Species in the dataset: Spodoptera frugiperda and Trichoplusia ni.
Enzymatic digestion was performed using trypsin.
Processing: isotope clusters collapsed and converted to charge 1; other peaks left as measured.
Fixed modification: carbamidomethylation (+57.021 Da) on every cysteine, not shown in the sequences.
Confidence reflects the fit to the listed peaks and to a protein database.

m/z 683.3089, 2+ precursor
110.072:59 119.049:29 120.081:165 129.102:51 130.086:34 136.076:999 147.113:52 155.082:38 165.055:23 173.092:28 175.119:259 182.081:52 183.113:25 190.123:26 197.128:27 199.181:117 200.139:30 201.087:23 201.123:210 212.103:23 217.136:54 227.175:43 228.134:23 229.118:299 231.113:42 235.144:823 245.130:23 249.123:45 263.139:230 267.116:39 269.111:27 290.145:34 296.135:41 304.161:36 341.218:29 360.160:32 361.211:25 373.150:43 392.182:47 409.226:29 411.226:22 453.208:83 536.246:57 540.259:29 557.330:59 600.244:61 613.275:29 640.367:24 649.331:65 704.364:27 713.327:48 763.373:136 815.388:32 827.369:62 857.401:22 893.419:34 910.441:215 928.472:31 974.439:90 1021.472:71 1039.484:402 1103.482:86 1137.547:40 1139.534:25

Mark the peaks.
y1 +R at 175.119, y2 +D at 290.145, y3 +Y at 453.208, y4 +M[Oxidation] at 600.244, y5 +L at 713.327, y6 +N at 827.369, y7 +F at 974.439, y8 +E at 1103.482, b2 +YV at 263.139, b3 +E at 392.182, y4-CH4SO at 536.246, y5-CH4SO at 649.331, y6-CH4SO at 763.373, y7-CH4SO at 910.441, y8-CH4SO at 1039.484, b2-H2O at 245.130, a2 at 235.144, internal-NL-CO at 200.139, internal-VE-CO at 201.123, internal-NL at 228.134, internal-VE at 229.118, imm(F) at 120.081, imm(Y) at 136.076

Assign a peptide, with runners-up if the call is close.
YVEFNLM[Oxidation]YDR
Certainty: very high, 99%

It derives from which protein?
coproporphyrinogen oxidase (LOC118276437, A0A9R0EQH0, Spodoptera frugiperda), residues 343 to 352; the same sequence is also encoded elsewhere (other genes: 3).

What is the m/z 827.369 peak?
The peak at m/z 827.369 belongs to y6, i.e. the last 6 residues (NLMYDR), charge 1+.

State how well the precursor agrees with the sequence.
The error is -2.8 ppm, given a calculated m/z of 683.3108.